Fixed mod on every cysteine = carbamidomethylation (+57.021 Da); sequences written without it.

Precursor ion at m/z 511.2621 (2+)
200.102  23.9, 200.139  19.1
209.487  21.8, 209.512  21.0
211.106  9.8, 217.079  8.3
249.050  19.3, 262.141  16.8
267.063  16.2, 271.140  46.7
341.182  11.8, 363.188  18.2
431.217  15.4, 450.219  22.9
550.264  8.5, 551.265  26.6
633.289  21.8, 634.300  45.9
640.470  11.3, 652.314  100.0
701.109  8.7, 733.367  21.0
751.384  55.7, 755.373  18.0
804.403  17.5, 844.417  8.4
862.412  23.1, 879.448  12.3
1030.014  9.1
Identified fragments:
  652.31 y6
  751.38 y7
  271.14 b3
  634.30 y6-H2O
  551.27 y5
  200.10 int. AQ
  862.41 y8-NH3
  450.22 y4
  733.37 y7-H2O
  363.19 y3
  262.14 y2
  431.22 y8-H2O 2+
  879.45 y8
Possible identities: {"AAQVTTSTDK": "99%"}
Mods: none; Elemental formula: C41H72N12O18; Mass error: +0.9 ppm; Backbone bonds with an ion: 7 of 9; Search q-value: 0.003; Precursor neutral mass: 1020.510 Da; Stretches of unproven order: D9-K10

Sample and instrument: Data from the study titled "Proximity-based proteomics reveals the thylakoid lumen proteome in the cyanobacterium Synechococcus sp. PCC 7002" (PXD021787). The study's record names Synechococcus sp. and Picosynechococcus sp. PCC 7002. Experimental condition: strain: PCC 7002; material: cells; medium: A+ medium, 37 °C, continuous light; treatment: biotin-phenol 2.5 mM 30 min then H2O2 10 mM 1 min (APEX2 labelling); extract: streptavidin enrichment of biotinylated proteins, on-bead trypsin digest. Protease for the digest: trypsin. For these measurements the instrument was Q Exactive HF-X. The software merged each recognised isotope cluster into one peak at charge 1.